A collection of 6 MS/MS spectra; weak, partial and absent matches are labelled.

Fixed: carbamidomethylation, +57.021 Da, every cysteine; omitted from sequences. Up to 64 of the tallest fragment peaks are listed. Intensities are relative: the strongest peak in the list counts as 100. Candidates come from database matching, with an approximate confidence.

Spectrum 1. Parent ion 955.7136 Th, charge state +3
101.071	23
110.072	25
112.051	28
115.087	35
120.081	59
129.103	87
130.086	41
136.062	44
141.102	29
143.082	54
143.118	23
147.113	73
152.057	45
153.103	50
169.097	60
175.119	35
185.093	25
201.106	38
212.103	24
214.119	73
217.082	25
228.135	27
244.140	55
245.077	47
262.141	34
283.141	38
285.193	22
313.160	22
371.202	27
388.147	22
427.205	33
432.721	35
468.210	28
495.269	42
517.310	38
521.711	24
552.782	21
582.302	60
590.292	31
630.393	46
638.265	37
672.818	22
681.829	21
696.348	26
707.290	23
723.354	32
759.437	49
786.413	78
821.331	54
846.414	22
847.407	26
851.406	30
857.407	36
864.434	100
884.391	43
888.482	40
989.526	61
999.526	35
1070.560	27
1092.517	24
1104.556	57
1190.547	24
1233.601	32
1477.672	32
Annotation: none
Top hit: not identified

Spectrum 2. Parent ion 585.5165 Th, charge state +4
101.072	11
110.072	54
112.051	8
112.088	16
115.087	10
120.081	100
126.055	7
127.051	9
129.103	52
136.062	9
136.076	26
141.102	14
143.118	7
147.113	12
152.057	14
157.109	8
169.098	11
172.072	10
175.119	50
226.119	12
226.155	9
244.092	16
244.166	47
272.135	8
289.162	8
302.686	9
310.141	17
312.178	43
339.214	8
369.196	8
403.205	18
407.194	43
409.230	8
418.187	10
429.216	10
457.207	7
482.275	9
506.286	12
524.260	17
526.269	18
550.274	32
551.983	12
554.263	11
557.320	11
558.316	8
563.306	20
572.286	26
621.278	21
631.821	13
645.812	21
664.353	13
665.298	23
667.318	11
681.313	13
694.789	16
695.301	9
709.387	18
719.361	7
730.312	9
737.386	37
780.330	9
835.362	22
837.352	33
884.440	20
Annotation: 175.12 y1 +R, 289.16 y2 +N, 403.21 y3 +N, 550.27 y4 +F, 665.30 y5 +D, 780.33 y6 +D, 837.35 y7 +G, 835.36 b7, 418.19 b7^2, 621.28 b11^2, 157.11 y1-H2O, 272.14 y2-NH3, 339.21 b3-H3PO4, 737.39 b7-H3PO4, 369.20 b7-H3PO4^2, 572.29 b11-H3PO4^2, 310.14 int(PPD), 407.19 int(PPPD), 457.21 int(PPDF), 554.26 int(PPPDF), 110.07 H immonium, 112.09 R-NH3 immonium, 120.08 F immonium
Top hit: RLS[+79.9663]GGFHPPPDFLGDDFNNR isolated at M+1
Assignment confidence: very strong, 99%
Other contenders: none found
Calculated monoisotopic mass: 2337.0328 Da
Residues the ladder does not order: R1-H7, P8-D11, F12-L13

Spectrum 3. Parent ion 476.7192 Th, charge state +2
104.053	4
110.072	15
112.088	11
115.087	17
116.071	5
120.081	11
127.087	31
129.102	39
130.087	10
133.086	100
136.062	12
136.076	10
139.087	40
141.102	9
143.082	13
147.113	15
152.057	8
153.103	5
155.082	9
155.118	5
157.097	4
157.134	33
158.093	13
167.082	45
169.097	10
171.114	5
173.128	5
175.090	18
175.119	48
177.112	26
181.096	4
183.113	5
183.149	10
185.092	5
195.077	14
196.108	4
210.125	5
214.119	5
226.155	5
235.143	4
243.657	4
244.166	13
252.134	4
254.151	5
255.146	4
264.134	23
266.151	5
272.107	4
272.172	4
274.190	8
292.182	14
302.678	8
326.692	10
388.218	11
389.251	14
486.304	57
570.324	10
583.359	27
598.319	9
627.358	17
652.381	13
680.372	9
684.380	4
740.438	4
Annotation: 175.12 y1 +R, 389.25 y3 +IT, 486.30 y4 +P, 243.66 y4^2, 583.36 y5 +P, 292.18 y5^2, 158.09 y1-NH3, 235.14 y4-NH3^2, 652.38 y6-H3PO4, 326.69 y6-H3PO4^2, 272.11 b3-H3PO4, 175.09 a2, 104.05 M immonium, 112.09 R-NH3 immonium
Top hit: AMS[+79.9663]PPITR
Assignment confidence: very strong, 99%
Other contenders: none found
Calculated monoisotopic mass: 951.4249 Da
Residues the ladder does not order: A1-S3, I6-T7

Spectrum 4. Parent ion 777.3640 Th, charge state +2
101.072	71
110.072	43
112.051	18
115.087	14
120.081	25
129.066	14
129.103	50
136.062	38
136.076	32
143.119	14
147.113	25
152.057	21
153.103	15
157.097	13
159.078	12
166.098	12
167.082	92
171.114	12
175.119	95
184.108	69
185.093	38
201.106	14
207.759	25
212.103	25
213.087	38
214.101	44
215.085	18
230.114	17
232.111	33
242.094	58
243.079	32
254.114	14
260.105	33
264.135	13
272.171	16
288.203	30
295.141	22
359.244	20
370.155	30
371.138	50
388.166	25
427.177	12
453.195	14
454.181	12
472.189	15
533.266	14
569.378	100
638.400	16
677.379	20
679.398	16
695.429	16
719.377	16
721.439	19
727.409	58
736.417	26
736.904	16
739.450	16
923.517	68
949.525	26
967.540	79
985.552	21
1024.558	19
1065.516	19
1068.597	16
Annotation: 175.12 y1 +R, 288.20 y2 +I, 359.24 y3 +A, 569.38 y5 +PL, 1065.52 y9, 533.27 y9^2, 260.11 b2 +QM, 388.17 b3 +Q, 638.40 y6-H3PO4, 739.45 y7-H3PO4, 967.54 y9-H3PO4, 1068.60 y10-H3PO4, 242.09 b2-H2O, 243.08 b2-NH3, 370.16 b3-H2O, 371.14 b3-NH3, 472.19 b4-NH3, 101.07 a1, 232.11 a2, 212.10 int(QT-H2O), 230.11 int(QT)
Top hit: QMQTPMTS[+79.9663]PLAIR
Assignment confidence: strong, 95%
Other contenders: none found
Calculated monoisotopic mass: 1552.7143 Da
Residues the ladder does not order: Q1-M2, P5-S8, P9-L10

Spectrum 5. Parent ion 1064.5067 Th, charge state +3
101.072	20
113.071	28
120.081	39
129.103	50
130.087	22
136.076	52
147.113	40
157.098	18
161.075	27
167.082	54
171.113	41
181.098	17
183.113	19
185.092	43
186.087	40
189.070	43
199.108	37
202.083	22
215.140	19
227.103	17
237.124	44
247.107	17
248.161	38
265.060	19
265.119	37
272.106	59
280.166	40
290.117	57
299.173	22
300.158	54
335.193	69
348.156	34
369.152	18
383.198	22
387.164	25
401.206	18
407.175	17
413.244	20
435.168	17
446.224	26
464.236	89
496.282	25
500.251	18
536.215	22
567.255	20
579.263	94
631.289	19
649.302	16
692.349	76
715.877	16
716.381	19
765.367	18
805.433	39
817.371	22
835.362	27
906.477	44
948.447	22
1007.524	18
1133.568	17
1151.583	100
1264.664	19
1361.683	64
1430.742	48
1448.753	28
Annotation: none
Top hit: no confident match

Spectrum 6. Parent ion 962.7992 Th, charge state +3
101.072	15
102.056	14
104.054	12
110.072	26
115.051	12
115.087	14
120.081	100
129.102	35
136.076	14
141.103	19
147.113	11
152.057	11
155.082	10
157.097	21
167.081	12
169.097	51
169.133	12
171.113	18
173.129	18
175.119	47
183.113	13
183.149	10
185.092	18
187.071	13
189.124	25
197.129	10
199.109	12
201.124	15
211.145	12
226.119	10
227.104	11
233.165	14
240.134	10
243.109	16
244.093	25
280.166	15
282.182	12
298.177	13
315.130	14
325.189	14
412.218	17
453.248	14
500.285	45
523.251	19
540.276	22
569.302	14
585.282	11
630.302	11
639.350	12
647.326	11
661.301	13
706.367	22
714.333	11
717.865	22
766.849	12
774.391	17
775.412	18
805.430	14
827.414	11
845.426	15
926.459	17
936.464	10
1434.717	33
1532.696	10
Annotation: 175.12 y1 +R, 500.29 y4 +PVE, 1532.70 y13, 766.85 y13^2, 185.09 b2 +SP, 298.18 b3 +L, 412.22 b4 +N, 540.28 b5 +Q, 639.35 b6 +V, 926.46 b9 +ATD, 569.30 y5-H3PO4, 706.37 y6-H3PO4, 805.43 y7-H3PO4, 717.87 y13-H3PO4^2, 167.08 b2-H2O, 280.17 b3-H2O, 523.25 b5-NH3, 1434.72 b14-NH3, 157.10 a2, 141.10 int(PA-CO), 169.10 int(PA), 169.13 int(PV-CO), 171.11 int(VA), 183.15 int(PL-CO), 197.13 int(PV), 211.15 int(PL), 243.11 int(NQ), 282.18 int(PAI), 325.19 int(PLN), 453.25 int(PLNQ), 630.30 int(PMSTNV), 101.07 Q immonium, 102.06 E immonium, 104.05 M immonium, 110.07 H immonium, 120.08 F immonium
Top hit: SPLNQVATDFPAIPMSTNVVHS[+79.9663]PVER
Assignment confidence: very strong, 98%
Other contenders: none found
Calculated monoisotopic mass: 2885.3783 Da
Residues the ladder does not order: S1-P2, A7-D9, F10-I13, P14-S22, P23-E25

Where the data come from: Biological source: Neurospora crassa. The spectra were recorded on Q Exactive.